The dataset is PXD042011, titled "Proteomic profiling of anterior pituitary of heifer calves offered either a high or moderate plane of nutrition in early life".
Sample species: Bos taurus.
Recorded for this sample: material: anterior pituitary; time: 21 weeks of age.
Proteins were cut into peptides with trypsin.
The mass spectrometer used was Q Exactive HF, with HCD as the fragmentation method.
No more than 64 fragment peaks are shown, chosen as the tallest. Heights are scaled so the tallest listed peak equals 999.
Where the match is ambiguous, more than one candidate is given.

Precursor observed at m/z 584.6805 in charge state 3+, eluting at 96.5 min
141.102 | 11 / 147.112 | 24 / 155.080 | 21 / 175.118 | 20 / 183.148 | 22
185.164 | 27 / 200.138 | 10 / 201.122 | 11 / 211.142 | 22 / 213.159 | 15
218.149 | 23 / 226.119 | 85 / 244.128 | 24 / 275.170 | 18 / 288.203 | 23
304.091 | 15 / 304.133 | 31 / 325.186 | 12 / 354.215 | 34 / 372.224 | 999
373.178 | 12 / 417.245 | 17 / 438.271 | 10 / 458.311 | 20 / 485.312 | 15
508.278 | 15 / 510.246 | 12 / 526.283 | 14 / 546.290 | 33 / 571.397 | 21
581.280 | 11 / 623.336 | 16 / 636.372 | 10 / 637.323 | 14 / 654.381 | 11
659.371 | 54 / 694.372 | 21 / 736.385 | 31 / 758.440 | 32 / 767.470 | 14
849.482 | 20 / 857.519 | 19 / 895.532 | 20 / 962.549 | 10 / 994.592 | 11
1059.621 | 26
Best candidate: KLPVESIQVVLEELR
Confidence in the match: 0.99
Could also be: none
PTMs: none
Formula: C79H138N20O24
Error: +0.2 ppm
Share of listed intensity explained: 15%
Cleavages seen: 9 of 14
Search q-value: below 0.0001
Protein: Vacuolar protein-sorting-associated protein 25 (VPS25, Q5E9A6)
Species: Bos taurus
Order not shown by the fragments: K1-S6
Interpreted peaks:
175.12 y1
211.14 b4-NH3++
275.17 b5-H2O++
288.20 y2
417.25 y3
546.29 y4
636.37 b6-H2O
654.38 b6
659.37 y5
758.44 y6
767.47 b7
895.53 b8
994.59 b9